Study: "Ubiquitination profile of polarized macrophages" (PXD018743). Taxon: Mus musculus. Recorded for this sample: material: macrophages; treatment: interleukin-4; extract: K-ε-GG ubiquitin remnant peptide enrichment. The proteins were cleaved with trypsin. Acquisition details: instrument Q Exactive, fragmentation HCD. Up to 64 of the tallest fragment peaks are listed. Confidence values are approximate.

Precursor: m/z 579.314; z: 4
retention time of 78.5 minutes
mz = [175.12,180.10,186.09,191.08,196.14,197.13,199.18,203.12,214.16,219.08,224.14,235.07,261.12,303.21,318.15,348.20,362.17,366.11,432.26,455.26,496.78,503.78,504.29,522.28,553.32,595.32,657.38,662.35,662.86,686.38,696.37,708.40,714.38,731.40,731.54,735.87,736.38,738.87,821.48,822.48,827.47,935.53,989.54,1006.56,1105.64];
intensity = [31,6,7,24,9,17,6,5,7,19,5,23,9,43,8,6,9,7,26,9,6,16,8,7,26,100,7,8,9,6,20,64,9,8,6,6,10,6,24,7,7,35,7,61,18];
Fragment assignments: 175.12 [y(1)]; 186.09 [internal AN]; 191.08 [internal SM-CO]; 214.16 [a(2)]; 219.08 [internal SM]; 224.14 [b(2)-H2O]; 235.07 [internal M(+15.99)S]; 261.12 [internal PY]; 303.21 [y(2)]; 318.15 [internal SMV]; 362.17 [internal PYT]; 366.11 [internal M(+15.99)SM]; 432.26 [y(3)]; 503.78 [y(8)++]; 553.32 [y(9)++]; 595.32 [y(4)]; 662.35 [y(11)++]; 662.86 [y(11)++ isotope]; 708.40 [y(5)]; 714.38 [b(6)-NH3]; 731.40 [b(6)]; 735.87 [y(12)++]; 736.38 [y(12)++ isotope]; 738.87 [b(13)-NH3++]; 821.48 [y(6)]; 827.47 [b(7)-NH3]; 935.53 [y(7)]; 989.54 [y(8)-NH3]; 1006.56 [y(8)]; 1105.64 [y(9)]
What it could be:
1. QIKPYTLM(+15.99)SMVANLLYEKR (confidence 95%)
Mods: oxidation on M8
Share of listed intensity explained: 83%
Cleavages seen: 12 of 18
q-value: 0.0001
Residues the ladder does not order: Q1-T6, S9-M10